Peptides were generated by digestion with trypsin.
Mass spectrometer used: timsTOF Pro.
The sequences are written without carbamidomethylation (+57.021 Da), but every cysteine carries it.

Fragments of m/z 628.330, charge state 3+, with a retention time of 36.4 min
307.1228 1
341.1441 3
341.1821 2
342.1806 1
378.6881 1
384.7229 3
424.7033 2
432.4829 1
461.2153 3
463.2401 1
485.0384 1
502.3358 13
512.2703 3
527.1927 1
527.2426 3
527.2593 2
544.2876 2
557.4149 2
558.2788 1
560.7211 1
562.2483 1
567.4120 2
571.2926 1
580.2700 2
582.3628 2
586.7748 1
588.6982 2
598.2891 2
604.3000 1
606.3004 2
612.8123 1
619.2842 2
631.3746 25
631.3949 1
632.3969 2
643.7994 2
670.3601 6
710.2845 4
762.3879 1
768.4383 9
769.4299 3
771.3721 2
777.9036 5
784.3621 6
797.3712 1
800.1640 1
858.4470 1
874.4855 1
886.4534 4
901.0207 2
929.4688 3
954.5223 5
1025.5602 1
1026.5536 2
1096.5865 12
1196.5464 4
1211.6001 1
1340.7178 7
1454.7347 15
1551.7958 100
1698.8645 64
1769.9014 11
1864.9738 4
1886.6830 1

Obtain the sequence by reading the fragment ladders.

The precursor appears at m/z 628.330 with charge 3+; its neutral mass is 1881.968 Da.

y-ion ladder, read starting at the C-terminus, from H2O plus a proton (19.018):
y? 502.3358: +483.3180 = residues left unassigned
y? 631.3746: +129.0388 = E
y? 768.4383: +137.0637 = H
y? 954.5223: +186.0840 = W
y? 1025.5602: +71.0379 = A
y? 1096.5865: +71.0263 = A
y? 1211.6001: +115.0136 = D
y? 1454.7347: +243.1346 = a gap that fits D + K, or R + S (order open)
y? 1551.7958: +97.0611 = P
y? 1698.8645: +147.0687 = F
y? 1769.9014: +71.0369 = A
Gap between the last y ion and the whole peptide (MH+): 113.07 = L/I

b ladder, starting at 1.007 for a proton, read from the N-terminus:
b? 858.4470: +857.4397 = residues left unassigned
b? 929.4688: +71.0218 = A

From these steps alone: LAFP[243.1346 Da]DAAWHE[483.3180 Da]. L is written for L/I.

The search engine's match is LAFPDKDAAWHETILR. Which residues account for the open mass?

243.1346 Da is DK, whose residues add up to 243.122.
483.3180 Da is TILR, whose residues add up to 483.317.
Total: 1881.974 Da calculated, 1881.968 Da from the precursor.

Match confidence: very high
Peak labels:
1551.80 y13
1698.86 y14
631.37 y5
1454.73 y12
502.34 y4
1096.59 y9
1769.90 y15
768.44 y6
670.36 y11^2
954.52 y7
929.47 b9
384.72 y6^2
606.30 y10^2
341.18 int(PDK)
858.45 b8
1025.56 y8
1211.60 y10
558.28 b10^2